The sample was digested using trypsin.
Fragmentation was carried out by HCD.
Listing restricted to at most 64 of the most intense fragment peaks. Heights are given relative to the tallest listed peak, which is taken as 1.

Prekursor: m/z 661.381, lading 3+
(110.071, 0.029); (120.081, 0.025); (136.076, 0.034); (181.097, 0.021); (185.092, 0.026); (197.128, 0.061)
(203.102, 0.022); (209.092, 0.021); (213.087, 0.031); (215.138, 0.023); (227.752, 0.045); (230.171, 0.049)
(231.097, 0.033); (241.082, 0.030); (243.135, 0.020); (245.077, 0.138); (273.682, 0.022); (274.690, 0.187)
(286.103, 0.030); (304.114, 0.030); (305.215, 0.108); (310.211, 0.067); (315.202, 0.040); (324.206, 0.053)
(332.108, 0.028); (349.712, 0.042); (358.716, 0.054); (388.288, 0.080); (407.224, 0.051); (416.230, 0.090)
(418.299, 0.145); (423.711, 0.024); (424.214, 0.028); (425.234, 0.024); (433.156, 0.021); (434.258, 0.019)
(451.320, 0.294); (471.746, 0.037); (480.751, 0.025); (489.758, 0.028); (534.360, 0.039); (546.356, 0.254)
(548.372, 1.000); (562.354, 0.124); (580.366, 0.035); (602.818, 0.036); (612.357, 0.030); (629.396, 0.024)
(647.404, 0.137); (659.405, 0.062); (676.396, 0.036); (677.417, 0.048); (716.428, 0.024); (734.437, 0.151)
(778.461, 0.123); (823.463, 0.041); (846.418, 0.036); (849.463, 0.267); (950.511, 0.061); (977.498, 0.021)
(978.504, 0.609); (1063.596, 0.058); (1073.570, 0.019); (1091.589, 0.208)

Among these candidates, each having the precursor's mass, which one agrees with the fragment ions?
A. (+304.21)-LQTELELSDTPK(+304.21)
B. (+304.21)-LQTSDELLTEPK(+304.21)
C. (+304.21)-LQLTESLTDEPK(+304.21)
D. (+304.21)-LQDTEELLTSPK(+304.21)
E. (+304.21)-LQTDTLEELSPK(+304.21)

(B)

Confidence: 99%
Peak assignments:
| m/z | ion |
|---|---|
| 197.13 | internal LT-H2O |
| 203.10 | internal TE-CO |
| 213.09 | internal TE-H2O |
| 215.14 | internal LT |
| 231.10 | internal TE |
| 243.14 | internal EL |
| 245.08 | internal DE |
| 274.69 | y2 2+ |
| 286.10 | internal TSD-H2O |
| 304.11 | internal TSD |
| 305.22 | whole tag |
| 332.11 | internal SDE |
| 418.30 | b1 |
| 433.16 | internal TSDE |
| 451.32 | y1 |
| 546.36 | b2 |
| 548.37 | y2 |
| 629.40 | b3-H2O |
| 647.40 | b3 |
| 659.41 | y3-H2O |
| 677.42 | y3 |
| 716.43 | b4-H2O |
| 734.44 | b4 |
| 778.46 | y4 |
| 849.46 | b5 |
| 950.51 | a6 |
| 978.50 | b6 |
| 1063.60 | a7 |
| 1073.57 | b7-H2O |
| 1091.59 | b7 |